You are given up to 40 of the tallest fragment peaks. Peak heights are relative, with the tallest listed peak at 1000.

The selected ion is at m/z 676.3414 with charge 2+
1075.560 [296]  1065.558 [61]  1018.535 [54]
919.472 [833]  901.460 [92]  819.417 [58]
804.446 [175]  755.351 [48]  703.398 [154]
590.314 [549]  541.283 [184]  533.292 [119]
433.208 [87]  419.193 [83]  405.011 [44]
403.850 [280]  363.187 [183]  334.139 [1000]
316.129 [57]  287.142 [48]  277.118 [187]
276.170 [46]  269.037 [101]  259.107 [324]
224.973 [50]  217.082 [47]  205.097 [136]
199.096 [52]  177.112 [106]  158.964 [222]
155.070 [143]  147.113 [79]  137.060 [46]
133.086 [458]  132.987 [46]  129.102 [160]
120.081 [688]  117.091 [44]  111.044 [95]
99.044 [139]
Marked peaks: y1 +K = 147.113; y3 +SE = 363.187; y5 +GL = 533.292; y6 +G = 590.314; y7 +L = 703.398; y8 +T = 804.446; y9 +D = 919.472; y10 +V = 1018.535; y11 +G = 1075.560; b2 +[+42.0106]-SF = 277.118; b3 +G = 334.139; b4 +V = 433.208; y1-H2O = 129.102; y9-H2O = 901.460; b2-H2O = 259.107; b3-H2O = 316.129; int. FG = 205.097; int. DT = 217.082; int. FGVD = 419.193; Imm-F = 120.081
Rank 1: [+42.0106]-SFGVDTLGGLSEK
Est. probability: 99%
Modifications: acetylation on the N-terminus | Chemical formula: C59H94N14O22 | Calculated mass: 1350.6667 Da | Intensity explained: 70% | Source protein: Zinc-ribbon domain-containing protein (NVIE_022600, A0A060HTV1) | Position in protein: 2-14 | Protein's organism: Nitrososphaera viennensis | Neutral mass: 1350.668 Da

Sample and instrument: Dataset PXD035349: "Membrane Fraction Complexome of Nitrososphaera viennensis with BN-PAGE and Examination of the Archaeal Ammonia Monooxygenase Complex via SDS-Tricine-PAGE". Sample from Nitrososphaera viennensis EN76. Membrane fractions were isolated by ultracentrifugation, solubilised with DDM and separated by 3-12% BN-PAGE or 15% SDS-Tricine-PAGE. Gel bands were reduced, alkylated and digested with trypsin, chymotrypsin or GluC, then desalted on C18 StageTips. Analysis by nanoLC-MS/MS on a Q Exactive HF-X with HCD. Recorded for this sample: strain: EN76; material: membrane fraction; medium: freshwater medium with ammonium chloride and pyruvate; setting: continuous bioreactor culture; extract: n-dodecyl-beta-D-maltoside solubilised membrane proteins, gel bands. Digestion was done with trypsin. Processing: isotope clusters collapsed and converted to charge 1; other peaks left as measured.